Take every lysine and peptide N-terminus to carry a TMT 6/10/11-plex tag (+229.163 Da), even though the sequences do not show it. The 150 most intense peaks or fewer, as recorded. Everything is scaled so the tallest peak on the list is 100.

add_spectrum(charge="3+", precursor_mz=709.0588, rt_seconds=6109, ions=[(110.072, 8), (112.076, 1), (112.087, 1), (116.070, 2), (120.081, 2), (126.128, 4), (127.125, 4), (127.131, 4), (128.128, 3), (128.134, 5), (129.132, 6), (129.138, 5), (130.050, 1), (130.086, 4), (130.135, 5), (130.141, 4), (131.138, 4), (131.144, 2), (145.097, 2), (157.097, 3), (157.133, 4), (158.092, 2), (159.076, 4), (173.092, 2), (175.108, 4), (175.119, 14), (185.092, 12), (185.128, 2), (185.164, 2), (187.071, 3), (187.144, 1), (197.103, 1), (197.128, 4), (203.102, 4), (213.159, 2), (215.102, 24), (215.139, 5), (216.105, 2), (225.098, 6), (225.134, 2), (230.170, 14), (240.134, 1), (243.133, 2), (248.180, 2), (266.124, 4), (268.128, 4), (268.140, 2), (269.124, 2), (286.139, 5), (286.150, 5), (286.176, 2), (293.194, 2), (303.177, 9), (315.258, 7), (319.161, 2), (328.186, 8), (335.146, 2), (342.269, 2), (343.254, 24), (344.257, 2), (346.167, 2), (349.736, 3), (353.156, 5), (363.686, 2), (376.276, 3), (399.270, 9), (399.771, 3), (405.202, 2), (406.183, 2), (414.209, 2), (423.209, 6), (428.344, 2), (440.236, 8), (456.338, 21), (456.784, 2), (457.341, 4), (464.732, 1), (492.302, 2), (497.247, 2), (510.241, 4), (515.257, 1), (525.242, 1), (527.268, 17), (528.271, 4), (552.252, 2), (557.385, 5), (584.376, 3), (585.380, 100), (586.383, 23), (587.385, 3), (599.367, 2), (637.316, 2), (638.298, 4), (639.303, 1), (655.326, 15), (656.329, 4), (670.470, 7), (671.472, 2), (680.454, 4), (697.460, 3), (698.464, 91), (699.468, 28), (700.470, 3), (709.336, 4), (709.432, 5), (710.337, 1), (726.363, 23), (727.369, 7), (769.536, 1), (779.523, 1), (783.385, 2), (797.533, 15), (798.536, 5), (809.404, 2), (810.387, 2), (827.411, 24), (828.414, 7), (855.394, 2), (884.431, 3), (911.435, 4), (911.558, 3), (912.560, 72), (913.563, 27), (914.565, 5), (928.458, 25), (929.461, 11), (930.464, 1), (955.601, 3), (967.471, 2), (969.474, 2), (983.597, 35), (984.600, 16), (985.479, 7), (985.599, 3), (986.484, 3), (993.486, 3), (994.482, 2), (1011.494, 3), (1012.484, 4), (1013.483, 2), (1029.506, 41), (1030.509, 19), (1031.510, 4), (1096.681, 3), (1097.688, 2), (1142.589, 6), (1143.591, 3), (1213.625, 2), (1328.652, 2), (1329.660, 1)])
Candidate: IIEIVDAITTTAQSHQR
Assignment confidence: almost certain, 99%
PTMs: only the fixed ones
Molecular formula: C89[13C]4H158N25[15N]O30
Monoisotopic mass: 2124.1742 Da
Precursor mass error: -9.2 ppm
Intensity explained: 90%
Cleavages seen: 16 of 16
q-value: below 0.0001
From protein: ATP-dependent 6-phosphofructokinase, muscle type (PFKM, Q867C9)
Protein's organism: Equus caballus
Assigned peaks: 110.072 [imm H], 112.087 [imm R-NH3], 126.128 [reporter], 127.125 [reporter], 127.131 [reporter], 128.128 [reporter], 128.134 [reporter], 129.132 [reporter], 129.138 [reporter], 130.135 [reporter], 130.141 [reporter], 131.138 [reporter], 131.144 [reporter], 145.097 [internal TA-CO], 157.133 [internal AI-CO], 158.092 [y1-NH3], 159.076 [internal DA-CO], 173.092 [internal TA], 175.108 [internal TT-CO], 175.119 [y1], 185.092 [internal TT-H2O], 185.128 [internal AI], 185.164 [internal IV-CO], 187.071 [internal DA], 187.144 [internal IT-CO], 197.103 [internal SH-CO], 197.128 [internal IT-H2O], 203.102 [internal TT], 213.159 [internal IV], 215.102 [internal VD], 215.139 [internal IT], 216.105 [internal VD iso1], 225.098 [internal SH], 230.170 [whole tag], 243.133 [internal IE], 266.124 [internal HQ], 286.139 [internal VDA], 286.150 [y2-NH3], 286.176 [internal AIT], 303.177 [y2], 315.258 [a1], 319.161 [y5-H2O²⁺], 328.186 [internal IVD], 335.146 [internal QSH-H2O], 343.254 [b1], 344.257 [b1 iso1], 353.156 [internal QSH], 363.686 [y6²⁺], 405.202 [y7-H2O²⁺], 414.209 [y7²⁺], 423.209 [y3-NH3], 428.344 [a2], 440.236 [y3], 456.338 [b2], 457.341 [b2 iso1], 464.732 [y8²⁺], 510.241 [y4-NH3], 515.257 [y9²⁺], 527.268 [y4], 528.271 [y4 iso1], 557.385 [a3], 585.380 [b3], 586.383 [b3 iso1], 587.385 [b3 iso2], 637.316 [y5-H2O], 638.298 [y5-NH3], 639.303 [y5-NH3 iso1], 655.326 [y5], 656.329 [y5 iso1], 670.470 [a4], 671.472 [a4 iso1], 680.454 [b4-H2O], 698.464 [b4], 699.468 [b4 iso1], 700.470 [b4 iso2], 726.363 [y6], 727.369 [y6 iso1], 769.536 [a5], 779.523 [b5-H2O], 797.533 [b5], 798.536 [b5 iso1], 809.404 [y7-H2O], 810.387 [y7-NH3], 827.411 [y7], 828.414 [y7 iso1], 911.435 [y8-NH3], 912.560 [b6], 913.563 [b6 iso1], 914.565 [b6 iso2], 928.458 [y8], 929.461 [y8 iso1], 930.464 [y8 iso2], 955.601 [a7], 983.597 [b7], 984.600 [b7 iso1], 985.599 [b7 iso2], 1011.494 [y9-H2O], 1012.484 [y9-NH3], 1013.483 [y9-NH3 iso1], 1029.506 [y9], 1030.509 [y9 iso1], 1031.510 [y9 iso2], 1096.681 [b8], 1097.688 [b8 iso1], 1142.589 [y10], 1143.591 [y10 iso1], 1213.625 [y11], 1328.652 [y12], 1329.660 [y12 iso1]

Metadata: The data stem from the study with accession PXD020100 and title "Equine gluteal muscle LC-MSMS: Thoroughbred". Source species: Equus caballus. Conditions of this sample: strain: Thoroughbred; material: gluteus medius muscle; mixed groups: 5 RER-susceptible and 5 control horses in one TMT11 multiplex. The protein sample was treated with trypsin for digestion. Mass spectrometer: Q Exactive HF.